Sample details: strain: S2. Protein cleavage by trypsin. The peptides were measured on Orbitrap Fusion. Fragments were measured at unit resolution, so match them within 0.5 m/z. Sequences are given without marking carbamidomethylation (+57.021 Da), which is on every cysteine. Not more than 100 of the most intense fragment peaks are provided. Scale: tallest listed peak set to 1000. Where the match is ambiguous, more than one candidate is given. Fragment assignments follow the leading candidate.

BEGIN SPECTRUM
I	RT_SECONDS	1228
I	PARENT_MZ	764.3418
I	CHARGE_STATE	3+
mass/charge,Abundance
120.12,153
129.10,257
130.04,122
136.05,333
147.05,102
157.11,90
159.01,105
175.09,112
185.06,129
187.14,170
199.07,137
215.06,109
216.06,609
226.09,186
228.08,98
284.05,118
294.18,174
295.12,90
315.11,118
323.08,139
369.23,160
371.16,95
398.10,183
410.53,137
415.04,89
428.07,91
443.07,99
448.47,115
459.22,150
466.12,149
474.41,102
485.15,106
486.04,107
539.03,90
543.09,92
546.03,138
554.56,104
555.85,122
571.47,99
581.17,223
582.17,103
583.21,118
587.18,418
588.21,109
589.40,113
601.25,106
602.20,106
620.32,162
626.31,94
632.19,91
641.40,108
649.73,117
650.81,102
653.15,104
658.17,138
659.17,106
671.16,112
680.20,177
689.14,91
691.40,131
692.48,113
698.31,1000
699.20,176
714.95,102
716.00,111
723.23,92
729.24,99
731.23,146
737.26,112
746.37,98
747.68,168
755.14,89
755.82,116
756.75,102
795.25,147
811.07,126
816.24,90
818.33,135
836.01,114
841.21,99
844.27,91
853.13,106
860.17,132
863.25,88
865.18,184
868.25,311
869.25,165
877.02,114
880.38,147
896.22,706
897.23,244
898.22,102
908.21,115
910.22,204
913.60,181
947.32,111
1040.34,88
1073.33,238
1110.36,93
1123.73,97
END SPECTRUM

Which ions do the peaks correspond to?
175.09,y1 +R
466.12,y4 +AYG
581.17,y5 +D
680.20,y6 +V
795.25,y7 +D
910.22,y8 +D
1073.33,y9 +Y
649.73,y11^2+ +PQ
698.31,y12^2+ +P
896.22,b7
691.40,b11^2+
868.25,a7
136.05,immonium Y
582.17,y5 iso1
897.23,b7 iso1

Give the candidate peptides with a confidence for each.
  YGRPQYMPPQYDDVDAYGR [0.99]

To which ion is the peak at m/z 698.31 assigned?
What appears at m/z 698.31 is y12^2+, namely the last 12 residues (PPQYDDVDAYGR), charge 2+.

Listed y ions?
y1, y4, y5, y6, y7, y8, y9, y11 and y12.

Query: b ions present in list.
b7 and b11.